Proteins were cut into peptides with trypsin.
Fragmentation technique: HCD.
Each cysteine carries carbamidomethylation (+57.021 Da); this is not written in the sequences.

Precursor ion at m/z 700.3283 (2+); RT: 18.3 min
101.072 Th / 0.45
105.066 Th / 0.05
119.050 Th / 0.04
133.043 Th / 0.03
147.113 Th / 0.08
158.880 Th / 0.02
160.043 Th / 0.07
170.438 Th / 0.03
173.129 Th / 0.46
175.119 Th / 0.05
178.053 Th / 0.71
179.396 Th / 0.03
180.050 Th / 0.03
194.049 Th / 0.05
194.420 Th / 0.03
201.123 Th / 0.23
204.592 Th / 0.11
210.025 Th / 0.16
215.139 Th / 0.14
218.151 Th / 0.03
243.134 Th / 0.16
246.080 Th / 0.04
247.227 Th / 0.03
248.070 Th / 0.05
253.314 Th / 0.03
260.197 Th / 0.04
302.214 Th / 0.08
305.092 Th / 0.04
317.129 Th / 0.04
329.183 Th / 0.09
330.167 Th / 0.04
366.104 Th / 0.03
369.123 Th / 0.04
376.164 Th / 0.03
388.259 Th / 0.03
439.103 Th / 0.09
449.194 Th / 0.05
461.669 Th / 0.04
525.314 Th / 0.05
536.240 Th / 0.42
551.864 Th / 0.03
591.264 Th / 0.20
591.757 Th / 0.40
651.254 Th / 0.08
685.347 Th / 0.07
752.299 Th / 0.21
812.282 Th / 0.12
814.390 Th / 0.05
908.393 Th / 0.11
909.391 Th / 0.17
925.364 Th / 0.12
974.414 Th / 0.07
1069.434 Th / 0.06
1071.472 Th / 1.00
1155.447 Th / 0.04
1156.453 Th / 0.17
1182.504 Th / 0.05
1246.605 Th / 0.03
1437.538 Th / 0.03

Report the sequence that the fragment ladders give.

With a charge of 2+, the precursor at m/z 700.3283 amounts to 1398.642 Da as a neutral molecule.

y series, C-terminal end first, starting from the mass of water plus a proton (19.018):
y1 147.113: +128.095 = K
y2 260.197: +113.084 = L/I
y3 388.259: +128.062 = Q
y4 525.314: +137.055 = H
y5 685.347: +160.033 = C(+57.02)
y6 814.390: +129.043 = E
y7 974.414: +160.024 = C(+57.02)
y8 1071.472: +97.058 = P
MH+ - last y ion: 328.18 = a stretch of undetermined residues

Starting from a proton (1.007), the b series reads from the N-terminus:
b2 201.123: +200.116 = possibly L/I + S, or T + V (order not shown)
b3 329.183: +128.060 = Q

Putting the steps together: [200.116]QPCECHQLK. This is not a full sequence. L is written for L/I.

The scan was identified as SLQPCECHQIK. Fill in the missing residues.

SL accounts for the 200.116 gap (calc. 200.116).
The peptide's calculated mass is 1398.638 Da.

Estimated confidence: almost certain, 99%
Annotation:
immonium Q 101.072
immonium C(cam) 133.043
y1 147.113
a2 173.129
b2 201.123
y2 260.197
b3 329.183
y3 388.259
y4 525.314
y8++ 536.240
y9-H2O++ 591.264
y9-NH3++ 591.757
y5 685.347
int(PCECHQ) 812.282
y6 814.390
y7 974.414
y8 1071.472
y9-NH3 1182.504
Likely also present: LESCGVTSDNCR, charge 2, m/z 699.29; its peaks: y1 175.119, b2 243.134, b3 330.167, y3 449.194, y5 651.254, y6 752.299, y8 908.393, y10 1155.447